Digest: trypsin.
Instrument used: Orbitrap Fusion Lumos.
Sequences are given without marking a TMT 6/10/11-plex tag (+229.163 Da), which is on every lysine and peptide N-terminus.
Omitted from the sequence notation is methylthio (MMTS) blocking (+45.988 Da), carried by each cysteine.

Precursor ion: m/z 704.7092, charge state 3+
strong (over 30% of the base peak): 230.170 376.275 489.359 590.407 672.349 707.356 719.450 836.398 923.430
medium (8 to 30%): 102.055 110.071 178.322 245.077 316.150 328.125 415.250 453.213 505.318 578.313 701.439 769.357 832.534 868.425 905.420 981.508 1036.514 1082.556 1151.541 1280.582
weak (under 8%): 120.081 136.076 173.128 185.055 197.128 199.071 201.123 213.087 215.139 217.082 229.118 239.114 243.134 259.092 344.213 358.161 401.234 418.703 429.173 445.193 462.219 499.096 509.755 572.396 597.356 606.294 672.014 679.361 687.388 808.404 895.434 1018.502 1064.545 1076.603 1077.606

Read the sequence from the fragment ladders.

The precursor at m/z 704.7092, charge 3+, has a neutral mass of 2111.106 Da.

y series, reading in from the C-terminus, initial value water plus a proton (19.018):
y1 376.275: +357.257 = K(+229.16)
y2 489.359: +113.084 = L/I
y3 590.407: +101.048 = T
y4 719.450: +129.043 = E
y5 832.534: +113.084 = L/I
y7 1076.603: +244.069 = a gap (could be D + E, or M(+15.99) + P, in either order)
Step from the final y ion to the whole peptide (MH+): 1035.51 = a gap, not read here

From the N-terminus, the b series, with one proton (1.007) as its origin:
b1 344.213: +343.206 = N with the terminal +229.16
b2 415.250: +71.037 = A
b3 578.313: +163.063 = Y
b4 707.356: +129.043 = E
b5 836.398: +129.042 = E
b6 923.430: +87.032 = S
b7 1036.514: +113.084 = L/I
b8 1151.541: +115.027 = D
b9 1280.582: +129.041 = a gap consistent with E

The steps fix NAYEESLD{129.041}LETLK, where a mass stands for residues that they leave open. L stands for leucine or isoleucine, which have the same mass.

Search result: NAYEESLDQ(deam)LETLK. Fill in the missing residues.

129.041: Q(deam), 129.043 by calculation
Calculated mass 2111.104 Da; observed 2111.106 Da.

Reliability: probable, 95%
Ion assignments:
376.275: y1
590.407: y3
719.450: y4
836.398: b5
489.359: y2
707.356: b4
923.430: b6
230.170: whole tag
905.420: b6-H2O
578.313: b3
1280.582: b9
1151.541: b8
245.077: int(DQ(deam))
701.439: y4-H2O
415.250: b2
1036.514: b7
316.150: int(SLD)
832.534: y5
102.055: imm(E)
243.134: int(Q(deam)L)
1018.502: b7-H2O
215.139: int(TL)
344.213: b1
358.161: int(LDQ(deam))
201.123: int(SL)
229.118: int(LD)
136.076: imm(Y)
173.128: int(SL-CO)
199.071: int(ES-H2O)
197.128: int(TL-H2O)
1077.606: y7+i
808.404: a5
1076.603: y7
445.193: int(ESLD)
679.361: a4
895.434: a6
217.082: int(ES)
572.396: y3-H2O
259.092: int(EE)